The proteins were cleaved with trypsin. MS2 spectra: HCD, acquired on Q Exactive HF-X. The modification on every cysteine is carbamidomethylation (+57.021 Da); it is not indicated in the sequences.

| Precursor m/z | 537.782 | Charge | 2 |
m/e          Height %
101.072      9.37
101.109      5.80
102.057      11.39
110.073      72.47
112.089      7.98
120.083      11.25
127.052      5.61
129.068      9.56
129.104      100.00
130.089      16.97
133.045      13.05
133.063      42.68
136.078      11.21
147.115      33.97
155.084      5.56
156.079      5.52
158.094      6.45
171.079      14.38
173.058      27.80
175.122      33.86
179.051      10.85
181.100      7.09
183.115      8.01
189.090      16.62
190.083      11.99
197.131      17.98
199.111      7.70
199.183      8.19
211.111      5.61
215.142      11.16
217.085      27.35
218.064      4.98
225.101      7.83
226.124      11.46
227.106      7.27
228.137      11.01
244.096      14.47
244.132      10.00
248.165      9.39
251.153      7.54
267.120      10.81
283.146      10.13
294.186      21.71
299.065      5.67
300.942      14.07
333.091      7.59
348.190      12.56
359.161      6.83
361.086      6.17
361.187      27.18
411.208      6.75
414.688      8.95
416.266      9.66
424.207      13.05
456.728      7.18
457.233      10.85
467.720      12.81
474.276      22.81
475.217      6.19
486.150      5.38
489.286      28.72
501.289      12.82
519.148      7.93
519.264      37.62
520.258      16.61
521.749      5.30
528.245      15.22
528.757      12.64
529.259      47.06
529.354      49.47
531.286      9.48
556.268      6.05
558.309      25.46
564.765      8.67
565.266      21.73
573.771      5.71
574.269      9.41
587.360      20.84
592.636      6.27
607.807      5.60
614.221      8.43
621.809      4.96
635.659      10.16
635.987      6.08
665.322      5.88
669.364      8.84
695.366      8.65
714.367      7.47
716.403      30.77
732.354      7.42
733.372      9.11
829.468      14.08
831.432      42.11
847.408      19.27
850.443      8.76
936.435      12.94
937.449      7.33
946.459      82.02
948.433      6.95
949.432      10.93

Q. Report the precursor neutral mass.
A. The calculation (m/z − 1.00728) × 2 returns 1073.549 Da.

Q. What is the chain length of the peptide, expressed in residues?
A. Peptide length = 9 residues.

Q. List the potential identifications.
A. KDDELIGER 0.99

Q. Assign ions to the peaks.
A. 175.122 -> y(1) | 361.187 -> y(3) | 474.276 -> y(4) | 587.360 -> y(5) | 294.186 -> y(5) 2+ | 716.403 -> y(6) | 831.432 -> y(7) | 946.459 -> y(8) | 244.132 -> b(2) | 359.161 -> b(3) | 158.094 -> y(1)-NH3 | 226.124 -> b(2)-H2O | 227.106 -> b(2)-NH3 | 101.109 -> a(1) | 102.057 -> imm E | 112.089 -> imm R-NH3

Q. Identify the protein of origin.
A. Uncharacterized protein (BTBSAS_160004, A0A2X0QM89, Brochothrix thermosphacta), residues 139 to 147; the same sequence is also encoded elsewhere (other genes: 1).

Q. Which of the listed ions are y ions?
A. y1, y3, y4, y5, y6, y7 and y8.

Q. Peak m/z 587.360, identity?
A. It is y(5) at m/z 587.360: the last 5 residues (LIGER), charge 1+.